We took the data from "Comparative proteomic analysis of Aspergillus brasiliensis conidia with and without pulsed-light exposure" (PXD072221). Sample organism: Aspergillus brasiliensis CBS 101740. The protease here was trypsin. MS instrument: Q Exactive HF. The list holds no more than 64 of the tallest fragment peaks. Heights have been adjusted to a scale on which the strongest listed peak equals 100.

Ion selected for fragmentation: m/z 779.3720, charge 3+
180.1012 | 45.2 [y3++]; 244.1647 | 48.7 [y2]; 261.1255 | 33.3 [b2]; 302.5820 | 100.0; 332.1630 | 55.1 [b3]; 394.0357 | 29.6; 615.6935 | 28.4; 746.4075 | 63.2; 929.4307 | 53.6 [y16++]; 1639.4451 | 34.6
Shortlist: {"LM(ox)AFPQAVQDC(cam)DEATKRDPK": 0.90}
Mods: oxidation on M2 and carbamidomethylation on C11; Molecular formula: C98H158N28O34S2; Mass error: +0.2 ppm; Bonds covered: 5 of 19; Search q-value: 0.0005; Source protein: STI1 domain-containing protein (ASPBRDRAFT_420389, A0A1L9U4F9); Protein's organism: Aspergillus brasiliensis; Residues the ladder does not order: L1-M2, P5-R17, P19-K20